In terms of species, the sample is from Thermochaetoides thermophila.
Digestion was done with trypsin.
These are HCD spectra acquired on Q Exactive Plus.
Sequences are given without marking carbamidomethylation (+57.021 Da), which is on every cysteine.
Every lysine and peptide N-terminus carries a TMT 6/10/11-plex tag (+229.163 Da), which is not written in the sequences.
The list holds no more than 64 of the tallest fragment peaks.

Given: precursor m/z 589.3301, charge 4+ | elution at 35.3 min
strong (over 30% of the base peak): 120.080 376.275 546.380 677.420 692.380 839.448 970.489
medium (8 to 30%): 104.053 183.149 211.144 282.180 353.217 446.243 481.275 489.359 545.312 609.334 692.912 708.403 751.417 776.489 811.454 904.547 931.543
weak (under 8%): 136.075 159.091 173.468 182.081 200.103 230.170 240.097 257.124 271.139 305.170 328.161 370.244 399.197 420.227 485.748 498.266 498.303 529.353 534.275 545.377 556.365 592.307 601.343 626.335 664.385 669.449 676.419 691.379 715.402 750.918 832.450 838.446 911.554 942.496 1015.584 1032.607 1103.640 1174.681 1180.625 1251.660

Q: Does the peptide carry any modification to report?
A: No, none to report.

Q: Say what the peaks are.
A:
y(1) +K 376.275
y(2) +I 489.359
y(3) +G 546.380
y(4) +M 677.420
y(5) +V 776.489
y(6) +Q 904.547
y(7) +Q 1032.607
y(8) +A 1103.640
y(9) +A 1174.681
y(11)^2 +PI 692.912
b(2) +TD 446.243
b(3) +V 545.312
b(4) +F 692.380
b(5) +F 839.448
b(6) +M 970.489
b(8) +PI 1180.625
b(9) +A 1251.660
y(3)-NH3 529.353
y(7)-NH3 1015.584
a(4) 664.385
a(5) 811.454
a(6) 942.496
internal PI-CO 183.149
internal AQ 200.103
internal PI 211.144
internal QQ 257.124
internal AAQ 271.139
internal PIA 282.180
internal AQQ 328.161
internal PIAA 353.217
internal AAQQ 399.197
internal PIAAQ 481.275
internal PIAAQQ 609.334
imm(M) 104.053
imm(F) 120.080
intact tag 230.170

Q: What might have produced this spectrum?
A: TDVFFMPIAAQQVMGIK (confident)

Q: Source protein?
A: Elongation factor 1-alpha (CTHT_0042620, G0SAK6, Chaetomium thermophilum), residues 469 to 485.